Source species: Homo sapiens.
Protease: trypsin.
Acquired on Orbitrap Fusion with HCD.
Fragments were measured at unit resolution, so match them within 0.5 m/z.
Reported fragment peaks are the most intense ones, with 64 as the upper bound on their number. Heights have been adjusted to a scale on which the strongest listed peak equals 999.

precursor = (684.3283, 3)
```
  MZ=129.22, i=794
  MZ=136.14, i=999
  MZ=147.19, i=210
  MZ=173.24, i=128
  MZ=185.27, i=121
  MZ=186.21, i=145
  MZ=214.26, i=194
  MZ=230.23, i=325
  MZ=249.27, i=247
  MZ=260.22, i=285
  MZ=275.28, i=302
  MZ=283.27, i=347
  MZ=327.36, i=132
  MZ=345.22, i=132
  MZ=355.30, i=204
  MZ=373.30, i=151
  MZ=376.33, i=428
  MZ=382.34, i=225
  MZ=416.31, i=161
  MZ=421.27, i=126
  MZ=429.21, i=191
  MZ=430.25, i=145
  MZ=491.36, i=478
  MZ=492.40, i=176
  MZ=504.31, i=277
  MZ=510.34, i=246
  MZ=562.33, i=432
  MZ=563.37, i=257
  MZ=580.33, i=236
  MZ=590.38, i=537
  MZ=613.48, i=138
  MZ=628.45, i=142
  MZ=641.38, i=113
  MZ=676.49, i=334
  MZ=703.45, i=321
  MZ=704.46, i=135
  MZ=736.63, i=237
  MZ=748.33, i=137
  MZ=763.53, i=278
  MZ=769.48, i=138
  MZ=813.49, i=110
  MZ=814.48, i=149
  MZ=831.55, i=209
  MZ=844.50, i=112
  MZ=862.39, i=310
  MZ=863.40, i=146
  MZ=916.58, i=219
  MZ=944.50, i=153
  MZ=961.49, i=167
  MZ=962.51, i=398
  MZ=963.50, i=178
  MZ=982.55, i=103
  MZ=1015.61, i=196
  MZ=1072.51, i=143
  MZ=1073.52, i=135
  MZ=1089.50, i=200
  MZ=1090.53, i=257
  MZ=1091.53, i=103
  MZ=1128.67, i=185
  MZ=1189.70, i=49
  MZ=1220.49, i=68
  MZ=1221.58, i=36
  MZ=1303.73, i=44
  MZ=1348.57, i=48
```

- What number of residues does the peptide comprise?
  A total of 21 residues.

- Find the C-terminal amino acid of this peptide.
  Glycine (G)

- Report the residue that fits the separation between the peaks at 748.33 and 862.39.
  That is a gap of 114.06, so it matches asparagine (N) (residue mass 114.04).

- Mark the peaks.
  y2 = 147.19, y3 = 275.28, y4 = 376.33, y5 = 491.36, y6 = 590.38, y7 = 703.45, y8 = 831.55, y8++ = 416.31, y9 = 962.51, y10 = 1090.53, y11 = 1189.70, y12 = 1303.73, y14++ = 736.63, b7 = 580.33, b9 = 748.33, b10 = 862.39, b11 = 961.49, b12 = 1089.50, b13 = 1220.49, b14 = 1348.57, y2-H2O = 129.22, y8-H2O = 813.49, y8-NH3 = 814.48, b3-H2O = 260.22, b7-H2O = 562.33, a6 = 421.27, imm Y = 136.14, y5 13C = 492.40, y7 13C = 704.46, b10 13C = 863.40, y9 13C = 963.50, y10 13C = 1091.53, b13 13C = 1221.58

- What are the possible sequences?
  GGYGGGMPANVQMQLVDTKAG - 0.99